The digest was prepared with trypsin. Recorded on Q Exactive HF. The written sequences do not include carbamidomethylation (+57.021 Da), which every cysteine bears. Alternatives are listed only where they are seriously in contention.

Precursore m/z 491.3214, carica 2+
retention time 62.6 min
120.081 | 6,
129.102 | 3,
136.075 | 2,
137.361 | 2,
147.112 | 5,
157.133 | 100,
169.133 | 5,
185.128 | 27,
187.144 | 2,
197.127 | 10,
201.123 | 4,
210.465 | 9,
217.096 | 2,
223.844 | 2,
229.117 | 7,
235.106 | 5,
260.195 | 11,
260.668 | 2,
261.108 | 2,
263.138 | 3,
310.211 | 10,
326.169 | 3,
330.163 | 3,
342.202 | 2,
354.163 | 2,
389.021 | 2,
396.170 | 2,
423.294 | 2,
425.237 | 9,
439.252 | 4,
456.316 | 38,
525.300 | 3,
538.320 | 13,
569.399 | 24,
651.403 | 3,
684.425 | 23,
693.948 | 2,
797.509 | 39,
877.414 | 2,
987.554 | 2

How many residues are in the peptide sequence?
9 residues long.

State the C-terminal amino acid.
Lysine (K).

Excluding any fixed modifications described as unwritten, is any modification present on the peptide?
No.

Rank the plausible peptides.
AILDLPVLK
Probability correct: 99%
Not ruled out: n/a

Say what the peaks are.
y1-H2O 129.10; y1 147.11; a2 157.13; int PV-CO 169.13; b2 185.13; int PV 197.13; int LD-CO 201.12; int LD 229.12; y2 260.20; int LPV 310.21; int DLP 326.17; int ILD 342.20; int LPVL 423.29; int DLPV 425.24; int LDLP 439.25; y4 456.32; y5 569.40; y6 684.43; y7 797.51